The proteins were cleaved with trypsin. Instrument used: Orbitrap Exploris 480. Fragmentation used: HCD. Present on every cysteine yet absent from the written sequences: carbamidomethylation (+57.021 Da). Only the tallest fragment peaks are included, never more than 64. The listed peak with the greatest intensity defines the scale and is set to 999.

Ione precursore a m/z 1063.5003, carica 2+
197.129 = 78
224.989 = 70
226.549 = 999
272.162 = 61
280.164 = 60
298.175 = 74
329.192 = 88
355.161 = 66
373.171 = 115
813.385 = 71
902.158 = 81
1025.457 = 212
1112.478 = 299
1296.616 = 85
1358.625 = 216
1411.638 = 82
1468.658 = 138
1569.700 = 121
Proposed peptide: VDTGIATGDAISPDYDSMVAK
Match confidence: 0.90
Error: -1.2 ppm
Bonds covered: 8 of 20
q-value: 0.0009
Neutral mass: 2124.986 Da
Order taken from the database: V1-G4, I5-A6, A10-I11, P13-D14, Y15-K21
Fragment matches: 1112.48 is y10, 1025.46 is y9, 1468.66 is y14, 1569.70 is y15, 373.17 is b4, 1296.62 is y12, 1411.64 is y13, 298.18 is internal-ISP, 813.39 is y7, 355.16 is b4-H2O, 272.16 is internal-TGI, 280.16 is internal-ISP-H2O